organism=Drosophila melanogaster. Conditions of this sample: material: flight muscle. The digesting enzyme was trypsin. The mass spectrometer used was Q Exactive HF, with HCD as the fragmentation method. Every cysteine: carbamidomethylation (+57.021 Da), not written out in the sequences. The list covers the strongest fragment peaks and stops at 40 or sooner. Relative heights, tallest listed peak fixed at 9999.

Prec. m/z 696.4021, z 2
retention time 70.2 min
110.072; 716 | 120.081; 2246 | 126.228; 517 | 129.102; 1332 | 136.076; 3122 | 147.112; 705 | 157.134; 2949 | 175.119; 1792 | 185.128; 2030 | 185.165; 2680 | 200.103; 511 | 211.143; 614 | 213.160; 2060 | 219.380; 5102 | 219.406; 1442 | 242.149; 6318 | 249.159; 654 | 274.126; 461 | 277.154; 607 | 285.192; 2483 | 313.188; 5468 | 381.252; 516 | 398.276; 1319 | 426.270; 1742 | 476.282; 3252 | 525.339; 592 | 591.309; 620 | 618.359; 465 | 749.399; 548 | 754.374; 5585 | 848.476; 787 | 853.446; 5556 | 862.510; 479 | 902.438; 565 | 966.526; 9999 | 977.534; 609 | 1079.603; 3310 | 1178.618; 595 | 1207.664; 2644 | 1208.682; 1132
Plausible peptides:
#1 ALGAILVYDITSR [99%]
Modifications: none | Mass error: +5.5 ppm | Share of listed intensity explained: 75% | Protein: Rab-related protein 4 (Rab18, O18337) | Protein positions: 78-90 | Organism: Drosophila melanogaster | Observed mass: 1390.790 Da | Residues whose order the peaks leave open: A1-L2, I10-S12
Fragment matches: 136.076 (immonium Y) | 157.134 (a2) | 175.119 (y1) | 185.128 (b2) | 185.165 (internal LV-CO) | 213.160 (internal LV) | 242.149 (b3) | 285.192 (a4) | 313.188 (b4) | 398.276 (a5) | 426.270 (b5) | 476.282 (y4) | 591.309 (y5) | 754.374 (y6) | 853.446 (y7) | 966.526 (y8) | 1079.603 (y9) | 1207.664 (y11)